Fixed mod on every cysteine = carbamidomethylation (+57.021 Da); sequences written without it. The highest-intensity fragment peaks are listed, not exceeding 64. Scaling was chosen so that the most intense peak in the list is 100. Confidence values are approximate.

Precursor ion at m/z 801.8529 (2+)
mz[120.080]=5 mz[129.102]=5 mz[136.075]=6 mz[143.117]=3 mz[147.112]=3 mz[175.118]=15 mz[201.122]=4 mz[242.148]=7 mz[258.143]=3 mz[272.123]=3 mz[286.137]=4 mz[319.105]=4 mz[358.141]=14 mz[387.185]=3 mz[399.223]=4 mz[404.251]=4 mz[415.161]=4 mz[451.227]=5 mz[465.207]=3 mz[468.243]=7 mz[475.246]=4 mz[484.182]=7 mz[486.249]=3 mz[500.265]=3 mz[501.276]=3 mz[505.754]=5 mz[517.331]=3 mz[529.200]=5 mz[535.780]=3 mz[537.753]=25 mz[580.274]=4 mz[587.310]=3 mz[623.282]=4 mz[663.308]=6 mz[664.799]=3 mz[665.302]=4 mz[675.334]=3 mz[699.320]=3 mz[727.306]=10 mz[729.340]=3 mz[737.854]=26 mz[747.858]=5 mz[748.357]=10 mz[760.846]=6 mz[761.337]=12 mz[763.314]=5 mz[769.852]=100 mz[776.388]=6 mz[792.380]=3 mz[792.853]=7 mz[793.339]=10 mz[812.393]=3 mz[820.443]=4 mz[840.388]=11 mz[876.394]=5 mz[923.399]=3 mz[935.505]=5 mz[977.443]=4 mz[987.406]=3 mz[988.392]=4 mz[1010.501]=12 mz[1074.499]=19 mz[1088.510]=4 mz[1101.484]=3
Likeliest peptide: (pyro)-QVM(ox)GNPHLM(ox)EFER
Confidence in the match: 0.99
Explained intensity: 61%
Bonds covered: 9 of 12
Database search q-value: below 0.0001
Measured neutral mass: 1601.691 Da
Residues the ladder does not order: Q1-M3, F11-E12
Peaks accounted for: 120.080: immonium F, 175.118: y1, 319.105: internal M(ox)GN, 358.141: b3, 415.161: b4, 451.227: y3, 465.207: b5-64, 505.754: y8-64(2+), 529.200: b5, 537.753: y8(2+), 580.274: y4, 623.282: y10(2+), 663.308: y5-64, 699.320: b7-64, 727.306: y5, 763.314: b7, 769.852: precursor-64(2+), 776.388: y6-64, 792.853: precursor-18(2+), 793.339: precursor-17(2+), 840.388: y6, 876.394: b8, 977.443: y7, 1010.501: y8-64, 1074.499: y8

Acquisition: Digestion enzyme: trypsin. Measured on Q Exactive (HCD).